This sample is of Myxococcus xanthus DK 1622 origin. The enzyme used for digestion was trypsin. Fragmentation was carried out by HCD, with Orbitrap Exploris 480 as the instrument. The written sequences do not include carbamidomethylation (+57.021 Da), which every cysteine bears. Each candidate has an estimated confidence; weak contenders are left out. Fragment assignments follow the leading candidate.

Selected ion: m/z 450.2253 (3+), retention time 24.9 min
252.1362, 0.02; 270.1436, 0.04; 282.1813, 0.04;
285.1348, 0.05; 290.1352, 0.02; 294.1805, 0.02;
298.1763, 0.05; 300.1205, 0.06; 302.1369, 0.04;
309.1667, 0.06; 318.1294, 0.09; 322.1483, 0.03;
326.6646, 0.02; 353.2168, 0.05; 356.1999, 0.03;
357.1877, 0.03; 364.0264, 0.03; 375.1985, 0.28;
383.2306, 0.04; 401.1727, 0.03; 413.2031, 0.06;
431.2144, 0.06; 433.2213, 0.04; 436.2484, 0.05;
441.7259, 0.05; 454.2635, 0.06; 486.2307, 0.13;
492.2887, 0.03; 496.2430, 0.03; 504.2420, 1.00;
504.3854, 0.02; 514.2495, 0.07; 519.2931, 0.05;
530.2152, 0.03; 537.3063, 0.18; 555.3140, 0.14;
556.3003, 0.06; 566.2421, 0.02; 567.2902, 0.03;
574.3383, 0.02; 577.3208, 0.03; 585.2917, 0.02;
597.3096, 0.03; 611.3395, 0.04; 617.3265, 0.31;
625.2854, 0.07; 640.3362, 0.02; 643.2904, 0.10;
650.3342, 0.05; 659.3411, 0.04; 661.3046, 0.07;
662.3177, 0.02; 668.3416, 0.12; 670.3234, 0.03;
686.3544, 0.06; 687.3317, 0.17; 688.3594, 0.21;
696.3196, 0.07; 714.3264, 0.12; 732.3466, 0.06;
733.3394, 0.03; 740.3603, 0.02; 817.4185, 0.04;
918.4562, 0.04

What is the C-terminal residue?
R, arginine.

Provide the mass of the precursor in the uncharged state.
The expression (m/z − 1.00728) × 3 evaluates to 1347.654 Da.

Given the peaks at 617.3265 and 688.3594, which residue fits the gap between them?
Here the gap is 71.0329, a match for alanine (A) with its residue mass of 71.0371.

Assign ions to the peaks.
m/z 504.24: y4
m/z 617.33: y5
m/z 375.20: y3
m/z 688.36: y6
m/z 486.23: y4-H2O
m/z 714.33: b7-H2O
m/z 643.29: b6-H2O
m/z 318.13: b3
m/z 514.25: b5-H2O
m/z 661.30: b6
m/z 413.20: b4-H2O
m/z 300.12: b3-H2O
m/z 309.17: y5^2
m/z 732.35: b7
m/z 431.21: b4
m/z 302.14: internal TEA
m/z 918.46: y8
m/z 357.19: y3-H2O
m/z 290.14: a3

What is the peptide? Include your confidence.
TDTLTEAIEEAR - near certain